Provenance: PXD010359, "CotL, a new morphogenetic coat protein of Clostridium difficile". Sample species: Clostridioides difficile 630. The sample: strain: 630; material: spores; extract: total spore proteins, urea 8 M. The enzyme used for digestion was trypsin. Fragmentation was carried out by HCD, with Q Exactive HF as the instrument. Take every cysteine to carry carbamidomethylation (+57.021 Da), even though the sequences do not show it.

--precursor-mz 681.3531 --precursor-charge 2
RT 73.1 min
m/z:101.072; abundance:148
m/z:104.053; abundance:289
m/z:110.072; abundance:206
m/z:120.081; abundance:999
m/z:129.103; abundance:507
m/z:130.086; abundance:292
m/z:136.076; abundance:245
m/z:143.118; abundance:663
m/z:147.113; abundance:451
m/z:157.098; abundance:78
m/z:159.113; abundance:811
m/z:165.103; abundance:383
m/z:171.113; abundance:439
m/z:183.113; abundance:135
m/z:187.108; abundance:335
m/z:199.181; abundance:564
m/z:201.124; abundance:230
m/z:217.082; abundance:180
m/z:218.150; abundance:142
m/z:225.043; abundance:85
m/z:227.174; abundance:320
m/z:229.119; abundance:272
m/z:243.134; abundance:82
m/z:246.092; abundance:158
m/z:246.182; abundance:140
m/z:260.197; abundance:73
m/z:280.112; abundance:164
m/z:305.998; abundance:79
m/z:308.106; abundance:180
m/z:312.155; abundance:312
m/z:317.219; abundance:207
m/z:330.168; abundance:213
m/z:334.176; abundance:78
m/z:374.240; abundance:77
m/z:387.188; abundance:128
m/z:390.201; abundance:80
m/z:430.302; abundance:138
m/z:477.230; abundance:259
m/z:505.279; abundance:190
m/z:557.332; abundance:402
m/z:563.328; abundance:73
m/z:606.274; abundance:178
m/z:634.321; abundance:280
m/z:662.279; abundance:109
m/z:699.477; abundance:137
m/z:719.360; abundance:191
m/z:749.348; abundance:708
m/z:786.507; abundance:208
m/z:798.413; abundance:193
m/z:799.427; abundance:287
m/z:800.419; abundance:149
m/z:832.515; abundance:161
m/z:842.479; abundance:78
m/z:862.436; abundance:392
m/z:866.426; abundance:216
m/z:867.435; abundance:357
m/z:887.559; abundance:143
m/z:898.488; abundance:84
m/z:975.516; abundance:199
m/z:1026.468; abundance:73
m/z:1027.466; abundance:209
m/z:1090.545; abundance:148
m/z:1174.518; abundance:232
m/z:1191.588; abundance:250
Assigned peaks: 147.113 is y1 +K; 260.197 is y2 +I; 374.240 is y3 +N; 505.279 is y4 +M; 634.321 is y5 +E; 749.348 is y6 +D; 862.436 is y7 +L; 975.516 is y8 +L; 1090.545 is y9 +D; 1191.588 is y10 +T; 171.113 is b2 +AV; 387.188 is b4 +TD; 129.103 is y1-H2O; 130.086 is y1-NH3; 143.118 is a2; 312.155 is internal-TDL-H2O; 330.168 is internal-TDL; 104.053 is imm(M)
Best hit: AVTDLLDEMNIK, probability 0.99
Mods: none; Cleavages seen: 10 of 11; Protein: Aldehyde-alcohol dehydrogenase (adhE1, Q184F6); Protein positions: 502-513; Protein's organism: Clostridioides difficile; Precursor neutral mass: 1360.692 Da